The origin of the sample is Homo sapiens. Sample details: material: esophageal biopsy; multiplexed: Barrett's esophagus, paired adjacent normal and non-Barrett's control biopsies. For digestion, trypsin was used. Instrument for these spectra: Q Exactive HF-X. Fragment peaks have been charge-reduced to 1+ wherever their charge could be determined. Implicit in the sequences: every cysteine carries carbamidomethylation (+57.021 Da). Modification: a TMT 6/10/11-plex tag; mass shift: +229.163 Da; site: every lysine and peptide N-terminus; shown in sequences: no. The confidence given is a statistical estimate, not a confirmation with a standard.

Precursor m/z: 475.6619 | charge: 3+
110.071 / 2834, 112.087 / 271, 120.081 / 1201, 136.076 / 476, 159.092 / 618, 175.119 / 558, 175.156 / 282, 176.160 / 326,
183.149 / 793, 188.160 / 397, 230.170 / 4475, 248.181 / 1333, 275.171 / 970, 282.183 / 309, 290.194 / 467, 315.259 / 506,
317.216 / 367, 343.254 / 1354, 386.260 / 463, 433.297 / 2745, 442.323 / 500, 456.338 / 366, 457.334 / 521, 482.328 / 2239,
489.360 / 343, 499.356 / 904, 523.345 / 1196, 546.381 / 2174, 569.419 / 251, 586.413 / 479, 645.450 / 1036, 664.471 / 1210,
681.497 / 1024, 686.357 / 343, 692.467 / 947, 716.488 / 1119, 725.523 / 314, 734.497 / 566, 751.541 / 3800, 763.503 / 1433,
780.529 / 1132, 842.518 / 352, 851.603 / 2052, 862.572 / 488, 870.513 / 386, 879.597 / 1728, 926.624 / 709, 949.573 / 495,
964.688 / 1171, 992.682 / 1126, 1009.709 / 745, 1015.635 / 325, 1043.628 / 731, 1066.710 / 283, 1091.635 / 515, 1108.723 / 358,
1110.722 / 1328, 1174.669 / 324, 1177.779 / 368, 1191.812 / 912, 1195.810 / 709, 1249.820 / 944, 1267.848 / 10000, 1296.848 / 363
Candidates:
1) LRPIAVIKG, 0.99
PTMs: only the fixed ones; Explained intensity: 41%; Bonds covered: 6 of 8; Protein: RNA-splicing ligase RtcB homolog (RTCB, Q9Y3I0); Location: 497-505; Protein's organism: Homo sapiens
Peak annotations:
  433.30 y2
  546.38 y3
  645.45 y4
  716.49 y5
  926.62 y7
  343.25 b1
  499.36 b2
  780.53 b5
  879.60 b6
  992.68 b7
  482.33 b2-NH3
  290.19 b3-NH3++
  692.47 b4-NH3
  763.50 b5-NH3
  862.57 b6-NH3
  315.26 a1
  851.60 a6
  964.69 a7
  282.18 internal PIA
  112.09 imm R-NH3
  230.17 intact tag